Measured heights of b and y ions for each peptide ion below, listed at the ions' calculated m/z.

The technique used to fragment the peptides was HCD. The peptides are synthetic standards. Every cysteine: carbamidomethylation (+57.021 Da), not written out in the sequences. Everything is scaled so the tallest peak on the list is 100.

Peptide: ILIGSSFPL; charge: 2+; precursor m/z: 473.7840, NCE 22
132.1019	7	y(1)
227.1754	25	b(2)
229.1547	100	y(2)
718.4134	17	b(7)
720.3926	15	y(7)

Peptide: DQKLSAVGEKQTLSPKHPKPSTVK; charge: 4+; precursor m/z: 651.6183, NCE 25
147.1128	19	y(1)
244.0928	33	b(2)
378.7343	17	y(7)++
447.2638	35	y(8)++
485.2718	14	b(4)
559.8376	14	y(10)++
592.8171	11	b(11)++
603.3537	16	y(11)++
616.6707	27	b(17)+++
621.3547	10	y(17)+++
643.3409	30	b(6)
654.3774	9	y(18)+++
659.8957	11	y(12)++
707.0672	63	y(20)+++
710.4196	30	y(13)++
742.4094	11	b(7)
743.3990	7	b(14)++
744.7618	99	y(21)+++
756.4614	54	y(7)
774.4489	31	y(14)++
787.4602	100	y(22)+++
819.7869	18	b(23)+++
855.9729	25	b(16)++
928.4734	12	b(9)

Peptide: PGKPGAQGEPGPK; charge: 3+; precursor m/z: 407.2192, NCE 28
147.1128	7	y(1)
155.0815	13	b(2)
244.1656	21	y(2)
254.6475	27	b(6)++
283.1765	21	b(3)
301.1870	10	y(3)
398.2398	100	y(4)
411.7089	33	b(9)++
460.2352	10	b(10)++
469.2405	93	y(10)++
488.7460	13	b(11)++
533.2880	14	y(11)++
561.7988	92	y(12)++
584.3038	60	y(6)
712.3624	11	y(7)
822.4105	11	b(9)
937.4738	19	y(10)

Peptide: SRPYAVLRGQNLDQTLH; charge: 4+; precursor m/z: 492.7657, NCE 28
156.0768	22	y(1)
244.1404	2	b(2)
249.6372	1	y(4)++
269.1608	7	y(2)
288.1505	4	b(5)++
337.6847	2	b(6)++
363.6927	1	y(6)++
370.2085	6	y(3)
452.5896	1	b(12)+++
472.2773	3	b(8)++
498.2671	8	y(4)
500.7880	2	b(9)++
504.2565	7	b(4)
564.8173	24	b(10)++
567.3007	2	b(15)+++
575.2936	21	b(5)
591.3047	1	y(10)++
613.2940	24	y(5)
621.8387	100	b(11)++
647.8467	6	y(11)++
674.3621	5	b(6)
678.3807	5	b(12)++
697.3810	3	y(12)++
726.3781	1	y(6)
732.8995	1	y(13)++
735.8942	5	b(13)++

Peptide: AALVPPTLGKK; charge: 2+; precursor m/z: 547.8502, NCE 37
143.0815	10	b(2)
147.1128	3	y(1)
256.1656	52	b(3)
275.2078	1	y(2)
322.2105	2	y(6)++
332.2292	2	y(3)
355.2340	3	b(4)
370.7369	18	y(7)++
445.3133	3	y(4)
546.3610	4	y(5)
643.4138	16	y(6)
740.4665	100	y(7)
839.5349	8	y(8)
952.6190	1	y(9)

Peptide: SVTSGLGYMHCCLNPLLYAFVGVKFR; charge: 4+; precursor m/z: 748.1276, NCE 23
175.1190	3	y(1)
187.1077	37	b(2)
288.1554	11	b(3)
322.1874	1	y(2)
375.1874	1	b(4)
432.2089	2	b(5)
450.2823	1	y(3)
462.2767	1	y(8)++
543.8083	2	y(9)++
545.2930	2	b(6)
600.3504	2	y(10)++
606.3722	8	y(5)
698.6974	1	y(17)+++
705.4188	11	y(12)++
705.4406	11	y(6)
742.3776	15	y(18)+++
762.4403	3	y(13)++
765.3777	2	b(8)
796.7320	3	y(19)+++
815.7391	33	y(20)+++
818.9823	1	y(14)++
852.5090	6	y(7)
853.4338	11	y(21)+++
872.4410	29	y(22)+++
898.9976	2	y(15)++
901.4517	33	y(23)+++
935.1342	100	y(24)+++
979.0129	3	y(16)++
1047.5425	2	y(17)++
1086.6095	6	y(9)
1113.0626	1	y(18)++
1199.6935	3	y(10)

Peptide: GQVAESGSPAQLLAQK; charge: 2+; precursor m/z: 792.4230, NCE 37
147.1128	16	y(1)
186.0873	100	b(2)
275.1714	6	y(2)
285.1557	29	b(3)
346.2085	18	y(3)
356.1928	6	b(4)
459.2926	23	y(4)
572.3766	15	y(5)
700.4352	5	y(6)
868.5251	30	y(8)
1012.5786	8	y(10)
1099.6106	13	y(11)
1125.5535	3	b(12)
1228.6532	5	y(12)
1238.6376	7	b(13)
1299.6903	7	y(13)